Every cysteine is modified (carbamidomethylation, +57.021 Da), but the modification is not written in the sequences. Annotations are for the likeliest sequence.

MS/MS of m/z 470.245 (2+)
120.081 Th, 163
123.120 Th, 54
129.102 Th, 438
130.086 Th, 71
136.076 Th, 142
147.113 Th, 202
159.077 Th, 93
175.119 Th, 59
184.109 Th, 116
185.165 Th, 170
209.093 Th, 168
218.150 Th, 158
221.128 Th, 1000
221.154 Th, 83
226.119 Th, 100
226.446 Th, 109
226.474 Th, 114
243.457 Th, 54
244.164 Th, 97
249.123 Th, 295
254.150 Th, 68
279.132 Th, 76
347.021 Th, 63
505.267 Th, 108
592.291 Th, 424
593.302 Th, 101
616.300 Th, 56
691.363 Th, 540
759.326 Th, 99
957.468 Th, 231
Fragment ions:
147.113  y(1) +K
218.150  y(2) +A
505.267  y(5) +ASE
592.291  y(6) +S
691.363  y(7) +V
249.123  b(2) +TF
593.302  b(6)
129.102  y(1)-H2O
130.086  y(1)-NH3
221.128  a(2)
159.077  SA internal
120.081  F immonium
Likeliest peptide: TFVSASEAK (prob. 0.99)
Formula: C41H66N10O15 | Calculated monoisotopic mass: 938.4709 Da | Bonds covered: 6 of 8 | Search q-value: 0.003 | Residues whose order the peaks leave open: T1-F2, A5-S6

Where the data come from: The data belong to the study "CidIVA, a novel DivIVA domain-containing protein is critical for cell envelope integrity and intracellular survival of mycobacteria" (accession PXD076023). Sample conditions: organism: Mycobacterium smegmatis; material: cell lysate immunoprecipitate; treatment: anti-FLAG pull-down; time: 12 h growth. The enzyme used for digestion was trypsin. Setup: orbitrap, HCD.